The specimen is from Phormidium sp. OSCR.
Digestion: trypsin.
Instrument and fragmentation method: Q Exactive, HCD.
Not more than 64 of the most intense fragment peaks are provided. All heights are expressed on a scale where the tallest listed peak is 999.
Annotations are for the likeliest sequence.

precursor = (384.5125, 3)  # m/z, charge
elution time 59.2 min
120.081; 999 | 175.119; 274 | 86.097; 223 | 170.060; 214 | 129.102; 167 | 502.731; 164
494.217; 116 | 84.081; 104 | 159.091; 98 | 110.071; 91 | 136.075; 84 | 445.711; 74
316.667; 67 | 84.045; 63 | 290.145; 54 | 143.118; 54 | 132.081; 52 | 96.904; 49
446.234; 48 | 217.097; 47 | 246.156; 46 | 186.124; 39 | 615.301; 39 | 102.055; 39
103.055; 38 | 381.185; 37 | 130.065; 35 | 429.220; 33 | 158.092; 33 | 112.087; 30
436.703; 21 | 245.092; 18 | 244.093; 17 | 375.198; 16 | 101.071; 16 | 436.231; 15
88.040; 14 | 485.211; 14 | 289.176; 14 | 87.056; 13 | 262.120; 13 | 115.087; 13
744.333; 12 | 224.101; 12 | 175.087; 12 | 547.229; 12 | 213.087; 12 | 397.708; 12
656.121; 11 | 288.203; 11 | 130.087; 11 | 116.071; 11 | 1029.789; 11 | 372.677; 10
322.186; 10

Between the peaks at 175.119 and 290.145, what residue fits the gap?
The separation is 115.026, consistent with aspartate (D) at residue mass 115.027.

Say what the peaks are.
y1 +R (175.12), y2 +D (290.15), y4^2 +WR (316.67), y5^2 +E (381.19), y6^2 +E (445.71), y7^2 +N (502.73), b2 +FN (262.12), y1-NH3 (158.09), y3-NH3 (429.22), y4-NH3 (615.30), y5-NH3^2 (372.68), y6-H2O^2 (436.70), y7-NH3^2 (494.22), b2-NH3 (245.09), int NE (244.09), imm E-H2O (84.05), imm N (87.06), imm D (88.04), imm E (102.06), imm R-NH3 (112.09), imm F (120.08), imm W (159.09)

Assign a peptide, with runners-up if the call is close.
FNEEWRDR - very high

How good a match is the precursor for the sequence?
By calculation the m/z is 384.5125, which means an error of +0.1 ppm.

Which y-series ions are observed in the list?
y1, y2, y4, y5, y6 and y7.

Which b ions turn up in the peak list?
b2.